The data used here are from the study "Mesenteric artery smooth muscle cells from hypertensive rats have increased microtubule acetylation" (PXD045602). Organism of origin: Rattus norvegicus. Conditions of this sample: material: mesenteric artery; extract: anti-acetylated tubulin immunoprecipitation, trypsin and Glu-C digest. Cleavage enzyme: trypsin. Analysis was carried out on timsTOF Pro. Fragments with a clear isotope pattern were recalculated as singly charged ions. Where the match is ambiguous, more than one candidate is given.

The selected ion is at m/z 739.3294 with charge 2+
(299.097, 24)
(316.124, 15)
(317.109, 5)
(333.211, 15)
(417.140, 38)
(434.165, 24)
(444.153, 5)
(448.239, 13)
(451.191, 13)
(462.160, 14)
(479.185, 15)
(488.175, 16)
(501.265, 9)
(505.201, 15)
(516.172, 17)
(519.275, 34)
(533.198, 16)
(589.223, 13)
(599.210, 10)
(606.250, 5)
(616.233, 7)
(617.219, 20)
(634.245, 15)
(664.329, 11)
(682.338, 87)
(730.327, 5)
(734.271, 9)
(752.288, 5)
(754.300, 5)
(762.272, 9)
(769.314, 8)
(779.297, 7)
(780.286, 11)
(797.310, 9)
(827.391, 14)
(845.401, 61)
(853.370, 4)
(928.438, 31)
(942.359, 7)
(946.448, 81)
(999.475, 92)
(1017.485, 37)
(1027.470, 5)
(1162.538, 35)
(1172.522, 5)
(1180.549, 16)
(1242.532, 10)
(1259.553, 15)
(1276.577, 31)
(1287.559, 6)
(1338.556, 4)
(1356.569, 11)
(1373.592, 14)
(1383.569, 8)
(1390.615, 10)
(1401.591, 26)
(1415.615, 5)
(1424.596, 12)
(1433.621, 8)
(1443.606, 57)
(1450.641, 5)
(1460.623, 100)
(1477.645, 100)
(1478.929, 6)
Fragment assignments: y3+ (333.211) | y4+ (448.239) | y5+ (519.275) | y6+ (682.338) | y7+ (845.401) | y8+ (928.438) | y9+ (999.475) | y10+ (1162.538) | y11+ (1276.577) | y12+ (1390.615) | b3+ (316.124) | b4+ (479.185) | y5-H2O+ (501.265) | y6-H2O+ (664.329) | y7-H2O+ (827.391) | y11-NH3+ (1259.553) | y12-NH3+ (1373.592) | b3-NH3+ (299.097) | b4-NH3+ (462.160) | b5-NH3+ (533.198) | b6-NH3+ (616.233) | b7-NH3+ (779.297) | b8-NH3+ (942.359) | a4+ (451.191) | precursor-H2O++ (730.327) | precursor+ (1477.645)
Interpretation: SNNYAT(-h2o)YYADSVK [0.80]
Measured neutral mass: 1476.644 Da